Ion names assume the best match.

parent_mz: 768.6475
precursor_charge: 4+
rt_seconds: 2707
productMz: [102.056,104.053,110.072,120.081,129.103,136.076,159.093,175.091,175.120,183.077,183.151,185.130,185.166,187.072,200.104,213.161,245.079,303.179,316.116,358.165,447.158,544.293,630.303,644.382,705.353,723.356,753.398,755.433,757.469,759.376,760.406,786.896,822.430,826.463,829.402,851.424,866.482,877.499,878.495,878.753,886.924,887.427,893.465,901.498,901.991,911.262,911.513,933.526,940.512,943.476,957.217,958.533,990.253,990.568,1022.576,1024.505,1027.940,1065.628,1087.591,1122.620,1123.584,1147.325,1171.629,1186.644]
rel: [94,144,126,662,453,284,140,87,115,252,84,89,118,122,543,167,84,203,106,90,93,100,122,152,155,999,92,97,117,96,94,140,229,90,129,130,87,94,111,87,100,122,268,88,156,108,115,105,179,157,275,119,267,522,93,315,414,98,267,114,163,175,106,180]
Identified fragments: 102.056: imm(E); 104.053: imm(M); 110.072: imm(H); 120.081: imm(F); 136.076: imm(Y); 159.093: imm(W); 175.120: y1; 185.130: internal-LA; 185.166: internal-VL-CO; 213.161: internal-VL; 303.179: y2; 544.293: b9++; 705.353: y14++; 723.356: y6; 755.433: b6; 786.896: y15++; 822.430: y7; 826.463: b7; 851.424: y16++; 886.924: y17++; 887.427: y17++ 13C; 893.465: y8; 901.991: b16-H2O++; 940.512: b8; 943.476: y18++; 1024.505: y9; 1087.591: b9; 1123.584: y10; 1186.644: b10
Sequences that fit:
1) KMPIWVANFVLAEYGTGAVMAVPAHDQR [99%]
Calculated mass: 3070.5521 Da | Explained intensity: 51% | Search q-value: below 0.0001 | Measured neutral mass: 3070.561 Da

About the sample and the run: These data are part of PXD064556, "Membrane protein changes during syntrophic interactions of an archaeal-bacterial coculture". Organisms in this study: Nitratidesulfovibrio vulgaris str. Hildenborough and Methanococcus maripaludis S2. Conditions of this sample: material: whole cells; medium: CCMA medium, anaerobic, 37 °C; time: stationary phase. Cleaved with trypsin. The mass spectrometer used was Orbitrap Exploris 480, with HCD as the fragmentation method.